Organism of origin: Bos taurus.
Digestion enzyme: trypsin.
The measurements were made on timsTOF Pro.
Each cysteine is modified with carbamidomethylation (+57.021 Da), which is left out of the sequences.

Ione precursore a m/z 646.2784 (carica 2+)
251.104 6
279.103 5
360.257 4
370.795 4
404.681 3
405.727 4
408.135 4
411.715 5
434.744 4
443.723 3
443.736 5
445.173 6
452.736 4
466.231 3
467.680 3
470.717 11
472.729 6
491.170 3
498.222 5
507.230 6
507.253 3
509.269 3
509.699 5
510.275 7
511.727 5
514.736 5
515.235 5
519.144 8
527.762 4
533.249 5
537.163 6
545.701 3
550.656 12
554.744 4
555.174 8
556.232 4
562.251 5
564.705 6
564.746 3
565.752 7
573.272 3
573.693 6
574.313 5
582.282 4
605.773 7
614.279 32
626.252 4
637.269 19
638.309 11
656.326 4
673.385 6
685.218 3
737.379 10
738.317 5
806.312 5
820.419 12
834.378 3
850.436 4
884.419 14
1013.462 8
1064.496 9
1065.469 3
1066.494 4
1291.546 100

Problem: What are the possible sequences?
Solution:
#1 YDEM(ox)VESM(ox)KK [99%]

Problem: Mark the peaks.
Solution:
509.269,y4
638.309,y5
737.379,y6
884.419,y7
1013.462,y8
507.230,y8++
564.746,y9++
279.103,b2
408.135,b3
555.174,b4
574.313,y5-CH4SO
673.385,y6-CH4SO
820.419,y7-CH4SO
498.222,y8-H2O++
556.232,y9-NH3++
491.170,b4-CH4SO
537.163,b4-H2O
806.312,b7-CH4SO
564.705,b9-NH3++
251.104,a2
614.279,p-CH4SO++
637.269,p-H2O++
1291.546,p

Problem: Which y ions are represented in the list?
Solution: y4, y5, y6, y7, y8 and y9.